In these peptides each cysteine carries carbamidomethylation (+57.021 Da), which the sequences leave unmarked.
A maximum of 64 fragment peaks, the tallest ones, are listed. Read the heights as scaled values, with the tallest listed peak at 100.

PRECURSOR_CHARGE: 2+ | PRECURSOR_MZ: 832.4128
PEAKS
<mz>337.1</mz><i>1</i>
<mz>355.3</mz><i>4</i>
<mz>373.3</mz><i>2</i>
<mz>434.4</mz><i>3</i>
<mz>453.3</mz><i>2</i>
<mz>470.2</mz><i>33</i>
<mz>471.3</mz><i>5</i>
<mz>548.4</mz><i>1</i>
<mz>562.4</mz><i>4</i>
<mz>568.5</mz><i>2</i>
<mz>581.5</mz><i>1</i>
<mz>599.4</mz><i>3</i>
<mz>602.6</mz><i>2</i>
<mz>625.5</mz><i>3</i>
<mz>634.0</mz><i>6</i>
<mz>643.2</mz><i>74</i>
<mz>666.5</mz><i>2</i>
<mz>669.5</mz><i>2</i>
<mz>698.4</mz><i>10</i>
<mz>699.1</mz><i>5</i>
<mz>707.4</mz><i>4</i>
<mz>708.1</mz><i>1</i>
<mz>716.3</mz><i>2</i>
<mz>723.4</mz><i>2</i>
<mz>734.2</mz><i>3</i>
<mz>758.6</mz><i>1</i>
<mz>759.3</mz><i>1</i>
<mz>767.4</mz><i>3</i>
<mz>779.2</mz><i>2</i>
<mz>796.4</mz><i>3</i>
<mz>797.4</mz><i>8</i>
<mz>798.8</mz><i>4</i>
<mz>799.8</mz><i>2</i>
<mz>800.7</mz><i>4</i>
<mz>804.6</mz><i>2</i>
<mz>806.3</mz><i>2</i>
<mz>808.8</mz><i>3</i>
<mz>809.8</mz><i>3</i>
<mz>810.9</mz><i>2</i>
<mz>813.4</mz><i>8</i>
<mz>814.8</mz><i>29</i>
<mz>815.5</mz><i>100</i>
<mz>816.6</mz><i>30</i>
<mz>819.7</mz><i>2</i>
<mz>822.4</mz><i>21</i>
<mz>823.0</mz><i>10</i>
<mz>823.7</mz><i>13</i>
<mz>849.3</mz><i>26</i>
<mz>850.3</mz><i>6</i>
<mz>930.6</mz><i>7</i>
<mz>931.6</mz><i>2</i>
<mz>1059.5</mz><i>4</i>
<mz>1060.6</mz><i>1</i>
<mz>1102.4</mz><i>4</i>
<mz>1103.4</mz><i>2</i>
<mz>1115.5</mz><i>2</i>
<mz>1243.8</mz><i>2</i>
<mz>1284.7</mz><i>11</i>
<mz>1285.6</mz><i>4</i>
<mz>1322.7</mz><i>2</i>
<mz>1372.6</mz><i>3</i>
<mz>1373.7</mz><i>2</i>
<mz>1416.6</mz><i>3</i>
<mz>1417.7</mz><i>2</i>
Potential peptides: {"SYEPQEDPGVKSVTK": "very strong, 99%"}
Modified residues: none | Elemental formula: C72H114N18O27 | Precursor error: +0.6 ppm | Intensity explained: 63% | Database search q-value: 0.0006 | Protein match: Transaldolase (Taldo1, Q93092) | Location: 205-219 | Observed mass: 1662.811 Da | Residues whose order the peaks leave open: S1-Y2, P4-Q5, P8-V10, S12-V13, T14-K15
Peak identities: 434.4 is y4 | 562.4 is y5 | 643.2 is y12^2+ | 698.4 is y13-18^2+ | 707.4 is y13^2+ | 734.2 is b6 | 797.4 is y8-18 | 815.5 is y8 | 816.6 is y8 13C | 823.7 is prec-18^2+ | 849.3 is b7 | 850.3 is b7 13C | 930.6 is y9 | 931.6 is y9 13C | 1059.5 is y10 | 1060.6 is y10 13C | 1102.4 is b10 | 1103.4 is b10 13C | 1284.7 is y12 | 1285.6 is y12 13C | 1416.6 is b13 | 1417.7 is b13 13C

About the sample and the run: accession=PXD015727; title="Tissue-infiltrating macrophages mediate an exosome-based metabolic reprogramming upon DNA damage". Derived from Mus musculus. Cleavage enzyme: trypsin. Tandem mass spectra were obtained on LTQ Orbitrap. Fragments were measured at unit resolution, so match them within 0.5 m/z.